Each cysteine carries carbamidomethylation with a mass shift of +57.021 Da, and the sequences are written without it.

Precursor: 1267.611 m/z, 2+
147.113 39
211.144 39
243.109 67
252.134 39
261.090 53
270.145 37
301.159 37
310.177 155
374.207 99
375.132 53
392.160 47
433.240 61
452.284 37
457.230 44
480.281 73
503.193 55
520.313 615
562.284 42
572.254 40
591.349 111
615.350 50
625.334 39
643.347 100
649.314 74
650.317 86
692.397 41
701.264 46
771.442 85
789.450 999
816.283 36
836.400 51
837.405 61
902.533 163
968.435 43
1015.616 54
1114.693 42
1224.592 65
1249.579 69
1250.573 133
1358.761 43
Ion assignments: 147.113 = y1; 310.177 = y2; 520.313 = y4; 591.349 = y5; 692.397 = y6; 789.450 = y7; 902.533 = y8; 1015.616 = y9; 1114.693 = y10; 1358.761 = y12; 261.090 = b2; 375.132 = b3; 503.193 = b4; 771.442 = y7-H2O; 816.283 = b7-NH3; 211.144 = internal IP; 243.109 = internal NQ; 252.134 = internal PTA-H2O; 270.145 = internal PTA; 374.207 = internal PLY; 457.230 = internal IDEV; 480.281 = internal PTAPL; 643.347 = internal PTAPLY
Possible identities:
1. MENQSENNDIDEVIIPTAPLYK picked at isotope +1: 0.90
Mods: none
Chemical formula: C109H173N27O40S
Calculated mass: 2532.2054 Da
Source protein: Tumor susceptibility gene 101 protein (TSG101, Q99816)
Protein positions: 305-326

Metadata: Material from Homo sapiens was analysed. The sample: clinical group: histologically normal; time: adult; material: CD4+ T cells; extract: basic reversed-phase peptide fractionation; method: basic reversed-phase fractionation, LTQ Orbitrap Elite; fraction: 04. The peptides result from digestion with trypsin. Fragment ions were generated by HCD.